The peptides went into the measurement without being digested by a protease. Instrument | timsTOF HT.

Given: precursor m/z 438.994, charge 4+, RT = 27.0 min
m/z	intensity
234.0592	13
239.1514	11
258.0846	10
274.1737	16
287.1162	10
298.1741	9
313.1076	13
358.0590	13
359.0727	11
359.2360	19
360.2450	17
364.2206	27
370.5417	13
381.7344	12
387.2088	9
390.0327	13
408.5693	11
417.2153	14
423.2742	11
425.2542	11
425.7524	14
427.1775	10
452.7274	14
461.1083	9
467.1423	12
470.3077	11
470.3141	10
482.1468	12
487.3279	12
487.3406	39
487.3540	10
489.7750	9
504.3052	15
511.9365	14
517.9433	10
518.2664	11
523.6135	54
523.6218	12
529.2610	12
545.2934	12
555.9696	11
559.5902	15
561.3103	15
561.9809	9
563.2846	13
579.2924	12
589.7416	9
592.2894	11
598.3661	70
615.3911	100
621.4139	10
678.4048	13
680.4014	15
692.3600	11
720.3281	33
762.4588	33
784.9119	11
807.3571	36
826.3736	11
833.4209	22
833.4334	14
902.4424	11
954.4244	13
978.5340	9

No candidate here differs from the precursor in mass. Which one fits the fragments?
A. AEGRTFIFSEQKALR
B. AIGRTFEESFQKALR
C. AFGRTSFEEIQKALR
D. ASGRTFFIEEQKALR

B, sequence AIGRTFEESFQKALR. Match counts for b and y ions: 6 for A, 12 for B, 4 for C and 4 for D.

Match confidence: confident
Fragment annotation: 359.2360 -> y3 | 381.7344 -> y6++ | 425.2542 -> y7++ | 452.7274 -> b8++ | 470.3077 -> y4-NH3 | 487.3406 -> y4 | 489.7750 -> y8++ | 523.6135 -> y13+++ | 545.2934 -> y9-H2O++ | 561.3103 -> y14+++ | 598.3661 -> y5-NH3 | 615.3911 -> y5 | 762.4588 -> y6 | 784.9119 -> y13++ | 978.5340 -> y8